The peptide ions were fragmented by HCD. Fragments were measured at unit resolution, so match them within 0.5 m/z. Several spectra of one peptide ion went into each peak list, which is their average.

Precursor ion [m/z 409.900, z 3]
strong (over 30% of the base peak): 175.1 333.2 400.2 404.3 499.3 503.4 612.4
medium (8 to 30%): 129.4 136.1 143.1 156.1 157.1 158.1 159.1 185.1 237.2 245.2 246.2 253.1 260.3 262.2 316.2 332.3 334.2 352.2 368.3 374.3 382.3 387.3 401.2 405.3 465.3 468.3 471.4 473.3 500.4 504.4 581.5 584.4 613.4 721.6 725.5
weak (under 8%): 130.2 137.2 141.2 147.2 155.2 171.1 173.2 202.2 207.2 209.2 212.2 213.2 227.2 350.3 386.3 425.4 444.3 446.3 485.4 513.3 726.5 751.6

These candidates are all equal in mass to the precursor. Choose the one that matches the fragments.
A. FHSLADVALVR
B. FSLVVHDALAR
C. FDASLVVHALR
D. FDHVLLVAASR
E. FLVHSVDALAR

Choice D, FDHVLLVAASR. Tally of matched b and y ions: 5 for A, 2 for B, 3 for C, 10 for D and 3 for E.

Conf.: firm, 99%
Peak identities: y1-18 (157.1), y1-17 (158.1), y1 (175.1), b2-18 or y2-17 (245.2), y2 (262.2), y3-17 (316.2), y3 (333.2), b3-18 (382.3), y4-18 (386.3), y4-17 (387.3), b3 (400.2), b3+i (401.2), y4 (404.3), y4+i (405.3), b4 (499.3), b4+i (500.4), y5 (503.4), y5+i (504.4), b5 (612.4), b5+i (613.4), b6 (725.5), b6+i (726.5)